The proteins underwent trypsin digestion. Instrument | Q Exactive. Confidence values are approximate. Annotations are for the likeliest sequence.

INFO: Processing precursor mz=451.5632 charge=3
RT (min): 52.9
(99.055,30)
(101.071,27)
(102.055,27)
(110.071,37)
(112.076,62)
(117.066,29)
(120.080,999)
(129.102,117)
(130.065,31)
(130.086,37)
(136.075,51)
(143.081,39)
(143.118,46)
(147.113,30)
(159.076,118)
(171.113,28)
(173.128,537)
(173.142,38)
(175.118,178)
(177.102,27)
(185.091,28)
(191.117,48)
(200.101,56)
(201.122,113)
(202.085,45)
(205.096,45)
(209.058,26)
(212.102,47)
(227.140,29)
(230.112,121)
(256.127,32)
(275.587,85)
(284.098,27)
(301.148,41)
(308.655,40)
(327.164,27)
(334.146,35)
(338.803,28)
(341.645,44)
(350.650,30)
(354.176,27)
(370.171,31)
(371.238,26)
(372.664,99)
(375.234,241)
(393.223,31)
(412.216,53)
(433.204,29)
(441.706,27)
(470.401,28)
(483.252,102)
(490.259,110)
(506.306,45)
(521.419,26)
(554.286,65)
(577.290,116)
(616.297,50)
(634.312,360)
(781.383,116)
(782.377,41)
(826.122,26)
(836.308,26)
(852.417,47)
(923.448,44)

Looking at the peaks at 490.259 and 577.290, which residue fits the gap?
Gap 87.031: serine (S), residue mass 87.032.

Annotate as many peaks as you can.
- imm(F), 120.080
- a2, 173.128
- y6, 634.312
- y3, 375.234
- y1, 175.118
- internal TGA, 230.112
- internal TG, 159.076
- y7, 781.383
- y5, 577.290
- b2, 201.122
- y4, 490.259
- b6-H2O, 483.252
- b7-H2O, 554.286
- internal GAA, 200.101
- b5-H2O, 412.216
- y6-H2O, 616.297
- y8, 852.417
- internal TGA-H2O, 212.102
- internal FG, 205.096
- y9, 923.448
- internal TGAA, 301.148
- y6-H2O^2+, 308.655
- internal AA, 143.081
- internal FG-CO, 177.102

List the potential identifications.
SLTGAAAFGSDSLR, probability 0.99